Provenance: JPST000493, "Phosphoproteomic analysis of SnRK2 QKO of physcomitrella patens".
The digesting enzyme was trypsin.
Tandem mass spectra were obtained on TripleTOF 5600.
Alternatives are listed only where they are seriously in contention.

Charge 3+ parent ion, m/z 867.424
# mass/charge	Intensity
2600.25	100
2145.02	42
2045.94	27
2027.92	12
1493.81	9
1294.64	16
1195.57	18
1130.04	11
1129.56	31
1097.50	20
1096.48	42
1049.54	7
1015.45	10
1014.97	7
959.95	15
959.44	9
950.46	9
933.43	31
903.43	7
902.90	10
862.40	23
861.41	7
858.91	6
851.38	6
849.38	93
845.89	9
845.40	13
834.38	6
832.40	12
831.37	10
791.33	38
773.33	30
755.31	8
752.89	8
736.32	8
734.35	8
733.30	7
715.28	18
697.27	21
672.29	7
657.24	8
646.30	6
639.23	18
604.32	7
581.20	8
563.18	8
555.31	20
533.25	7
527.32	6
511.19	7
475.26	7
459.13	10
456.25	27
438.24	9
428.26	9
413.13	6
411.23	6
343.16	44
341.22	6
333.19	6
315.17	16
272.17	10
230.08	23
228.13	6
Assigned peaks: 2600.25 = precursor | 343.16 = b4 | 2145.02 = y20 | 1096.48 = y10 | 1129.56 = y21++ | 933.43 = y9 | 456.25 = b5 | 2045.94 = y19 | 230.08 = b3 | 862.40 = y8 | 555.31 = b6 | 1195.57 = y11 | 1294.64 = y12 | 315.17 = a4 | 845.40 = y16++ | 2027.92 = y19-H2O | 902.90 = y17++ | 438.24 = b5-H2O | 950.46 = y18-H2O++ | 959.44 = y18++ | 752.89 = b15++ | 475.26 = y5 | 1014.97 = y19-NH3++ | 861.41 = precursor-H2O+++ | 341.22 = internal LVQ | 527.32 = a6 | 333.19 = y3
Matches:
  DGGLLVQLDGNSHVVYAEEEAAGTR (0.99)
Modifications: none; Calculated monoisotopic mass: 2599.2514 Da; Matched intensity: 54%; Bonds covered: 14 of 24; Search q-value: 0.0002; Precursor neutral mass: 2599.250 Da